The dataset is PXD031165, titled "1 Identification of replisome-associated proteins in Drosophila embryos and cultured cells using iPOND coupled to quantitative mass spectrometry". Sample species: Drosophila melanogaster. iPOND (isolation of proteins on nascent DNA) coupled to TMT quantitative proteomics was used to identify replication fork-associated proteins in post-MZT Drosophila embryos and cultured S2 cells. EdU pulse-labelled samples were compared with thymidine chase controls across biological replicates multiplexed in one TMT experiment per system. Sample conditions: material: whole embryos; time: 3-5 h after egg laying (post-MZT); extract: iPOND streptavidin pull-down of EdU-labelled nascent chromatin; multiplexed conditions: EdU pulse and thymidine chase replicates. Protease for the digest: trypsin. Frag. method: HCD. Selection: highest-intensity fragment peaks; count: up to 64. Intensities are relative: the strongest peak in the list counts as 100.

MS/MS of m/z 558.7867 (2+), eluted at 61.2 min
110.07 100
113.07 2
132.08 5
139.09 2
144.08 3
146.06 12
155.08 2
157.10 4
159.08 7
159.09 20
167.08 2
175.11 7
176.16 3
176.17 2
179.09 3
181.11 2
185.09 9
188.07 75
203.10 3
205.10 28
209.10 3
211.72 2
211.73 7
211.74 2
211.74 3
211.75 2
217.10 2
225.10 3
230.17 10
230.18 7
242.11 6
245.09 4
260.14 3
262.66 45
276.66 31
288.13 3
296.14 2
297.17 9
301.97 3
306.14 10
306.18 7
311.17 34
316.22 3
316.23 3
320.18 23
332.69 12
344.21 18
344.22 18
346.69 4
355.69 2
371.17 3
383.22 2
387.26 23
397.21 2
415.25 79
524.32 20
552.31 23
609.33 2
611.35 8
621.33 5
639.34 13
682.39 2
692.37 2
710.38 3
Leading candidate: [TMT6plex]-NAHSATTW
Probability: 99%
Lower-ranked matches: -
Formula: C46[13C]4H74N13[15N]O15; Error: +2.3 ppm; Share of listed intensity explained: 62%; Bonds covered: 7 of 7; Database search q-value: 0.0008; Species: Streptomyces avidinii; Measured neutral mass: 1115.559 Da
Marked peaks: H immonium = 110.07, int SA = 159.08, W immonium = 159.09, int TT-CO = 175.11, int AH-CO = 181.11, int TT-H2O = 185.09, int TT = 203.10, y1 = 205.10, int AH = 209.10, int HS = 225.10, intact tag = 230.17, y2-H2O = 288.13, int AHS = 296.14, y2 = 306.14, b4-H2O^2 = 311.17, a1 = 316.22, b4^2 = 320.18, b1 = 344.21, b5-H2O^2 = 346.69, b5^2 = 355.69, a2 = 387.26, b6-H2O^2 = 397.21, b2 = 415.25, a3 = 524.32, b3 = 552.31, a4 = 611.35, b4-H2O = 621.33, b4 = 639.34, a5 = 682.39, b5-H2O = 692.37, b5 = 710.38